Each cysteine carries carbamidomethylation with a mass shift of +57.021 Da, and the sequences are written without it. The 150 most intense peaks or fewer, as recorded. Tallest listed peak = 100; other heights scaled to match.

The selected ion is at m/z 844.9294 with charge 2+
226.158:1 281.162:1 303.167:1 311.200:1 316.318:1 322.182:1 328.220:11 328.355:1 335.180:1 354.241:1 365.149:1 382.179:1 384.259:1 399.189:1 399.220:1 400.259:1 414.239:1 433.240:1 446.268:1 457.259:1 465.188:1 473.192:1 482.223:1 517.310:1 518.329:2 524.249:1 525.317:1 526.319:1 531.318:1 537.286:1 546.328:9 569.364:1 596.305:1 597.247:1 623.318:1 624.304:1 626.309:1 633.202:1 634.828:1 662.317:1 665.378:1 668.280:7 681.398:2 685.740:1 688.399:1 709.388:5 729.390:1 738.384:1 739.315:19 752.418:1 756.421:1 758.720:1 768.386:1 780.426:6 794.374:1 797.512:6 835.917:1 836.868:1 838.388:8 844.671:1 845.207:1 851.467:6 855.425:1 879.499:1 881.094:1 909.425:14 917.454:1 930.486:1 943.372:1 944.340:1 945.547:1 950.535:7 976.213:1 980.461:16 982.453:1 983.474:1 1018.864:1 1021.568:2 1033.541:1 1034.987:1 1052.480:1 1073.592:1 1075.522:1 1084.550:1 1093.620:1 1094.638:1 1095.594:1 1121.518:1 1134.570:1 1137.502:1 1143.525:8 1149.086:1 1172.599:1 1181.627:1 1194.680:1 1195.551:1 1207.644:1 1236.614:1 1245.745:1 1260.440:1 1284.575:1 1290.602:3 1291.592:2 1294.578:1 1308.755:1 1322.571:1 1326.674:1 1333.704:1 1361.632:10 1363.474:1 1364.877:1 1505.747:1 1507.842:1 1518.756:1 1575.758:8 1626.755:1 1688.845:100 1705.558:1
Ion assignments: 322.182 y2 +FR, 482.223 y3 +C, 597.247 y4 +D, 668.280 y5 +A, 739.315 y6 +A, 838.388 y7 +V, 909.425 y8 +A, 980.461 y9 +A, 1143.525 y10 +Y, 1290.602 y11 +F, 1361.632 y12 +A, 1575.758 y13 +K(hib), 328.220 b2 +IK(hib), 546.328 b4 +AF, 709.388 b5 +Y, 780.426 b6 +A, 851.467 b7 +A, 950.535 b8 +V, 1021.568 b9 +A, 1207.644 b11 +AD, 465.188 y3-17, 311.200 b2-17, 681.398 a5, 835.917 precursor-18^2, 1688.845 precursor, 596.305 internal-K(hib)AFY
Sequences that fit: {"IK(hib)AFYAAVAADCFR": "probable"}
Modifications: hydroxyisobutyrylation on K2
Theoretical neutral mass: 1687.8392 Da
Error: +3.0 ppm
Explained intensity: 82%
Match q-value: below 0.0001
Precursor neutral mass: 1687.844 Da
Order not fixed by the main ion series: F13-R14

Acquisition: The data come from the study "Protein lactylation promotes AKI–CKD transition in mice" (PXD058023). In terms of species, the sample is from Mus musculus. Kidney tissue ground in liquid nitrogen and lysed in 8 M urea with deacetylase inhibitors (NAM, TSA). Proteins reduced with DTT, alkylated with iodoacetamide and digested with trypsin. Lactyl-lysine peptides enriched, analysed by LC-MS/MS on a timsTOF Pro. Experimental condition: material: kidney. Proteolysis: trypsin. The instrument used was timsTOF Pro. Fragment m/z values are singly charged equivalents where a charge could be assigned, and as recorded otherwise.